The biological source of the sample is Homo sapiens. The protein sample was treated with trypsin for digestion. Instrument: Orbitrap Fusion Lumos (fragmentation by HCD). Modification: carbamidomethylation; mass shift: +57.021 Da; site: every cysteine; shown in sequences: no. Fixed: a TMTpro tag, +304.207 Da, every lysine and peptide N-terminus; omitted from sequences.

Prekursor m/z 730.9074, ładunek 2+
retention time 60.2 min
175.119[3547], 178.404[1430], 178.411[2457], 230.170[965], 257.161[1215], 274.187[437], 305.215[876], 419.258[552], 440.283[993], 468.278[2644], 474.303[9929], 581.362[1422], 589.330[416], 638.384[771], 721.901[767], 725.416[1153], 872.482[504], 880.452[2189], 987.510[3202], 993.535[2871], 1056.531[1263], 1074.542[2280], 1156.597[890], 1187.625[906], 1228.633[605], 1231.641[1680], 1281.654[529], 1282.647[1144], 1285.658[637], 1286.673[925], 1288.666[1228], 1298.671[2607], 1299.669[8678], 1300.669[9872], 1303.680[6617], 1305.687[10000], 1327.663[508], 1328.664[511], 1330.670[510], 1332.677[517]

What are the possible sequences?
{"YLGSFDSIVR": "confident"}

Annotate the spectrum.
[(175.119, "y1 +R"), (274.187, "y2 +V"), (474.303, "y4 +SI"), (589.330, "y5 +D"), (880.452, "y8 +GSF"), (993.535, "y9 +L"), (468.278, "b1 +Y"), (581.362, "b2 +L"), (638.384, "b3 +G"), (725.416, "b4 +S"), (872.482, "b5 +F"), (987.510, "b6 +D"), (1074.542, "b7 +S"), (1187.625, "b8 +I"), (257.161, "y2-NH3"), (1056.531, "b7-H2O"), (440.283, "a1"), (721.901, "precursor-H2O++"), (305.215, "tag ion")]

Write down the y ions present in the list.
y1, y2, y4, y5, y8 and y9.

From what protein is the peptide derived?
3-ketodihydrosphingosine reductase (KDSR, Q06136), residues 307 to 316.

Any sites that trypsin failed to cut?
Missed sites: 0.

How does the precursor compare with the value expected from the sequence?
Theory gives m/z 730.9071; the error is then +0.5 ppm.